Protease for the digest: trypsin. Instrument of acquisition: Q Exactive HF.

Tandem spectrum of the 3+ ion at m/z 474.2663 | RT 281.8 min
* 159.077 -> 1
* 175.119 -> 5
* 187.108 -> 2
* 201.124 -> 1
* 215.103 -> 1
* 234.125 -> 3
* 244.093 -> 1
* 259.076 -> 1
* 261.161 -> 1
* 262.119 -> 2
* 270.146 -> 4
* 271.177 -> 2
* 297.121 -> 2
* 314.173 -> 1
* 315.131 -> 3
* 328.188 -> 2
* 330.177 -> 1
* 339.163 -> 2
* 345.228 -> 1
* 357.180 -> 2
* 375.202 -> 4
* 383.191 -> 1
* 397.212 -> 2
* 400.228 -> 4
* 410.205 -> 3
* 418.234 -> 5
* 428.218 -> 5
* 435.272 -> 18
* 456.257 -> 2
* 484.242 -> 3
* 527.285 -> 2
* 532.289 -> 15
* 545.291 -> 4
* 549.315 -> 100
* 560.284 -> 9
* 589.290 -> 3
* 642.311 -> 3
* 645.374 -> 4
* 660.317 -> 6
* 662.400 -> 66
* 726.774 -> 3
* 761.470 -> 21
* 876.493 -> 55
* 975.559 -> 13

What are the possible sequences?
ASSSLVDVINFLR (high, 99%)

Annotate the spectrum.
y4 = 549.315; y5 = 662.400; y7 = 876.493; y6 = 761.470; y3 = 435.272; y4-17 = 532.289; y8 = 975.559; b7 = 660.317; y1 = 175.119; b5-18 = 428.218; y5-17 = 645.374; internal-INF = 375.202; b6 = 545.291; b7-18 = 642.311; b4-18 = 315.131; internal-NF-28 = 234.125; internal-LVD = 328.188; y2-17 = 271.177; b6-18 = 527.285; internal-NF = 262.119; internal-VD-28 = 187.108; b2 = 159.077; internal-VDV = 314.173; internal-VD = 215.103; internal-SL = 201.124; internal-FL = 261.161

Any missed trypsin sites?
It has none.

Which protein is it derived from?
cAMP-dependent protein kinase (BN1205_058750, A0A0F7UTN6, Toxoplasma gondii), residues 475 to 487 (shared; other genes: 4).

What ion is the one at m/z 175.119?
Assignment for m/z 175.119: y1, i.e. the last residue (R), charge 1+.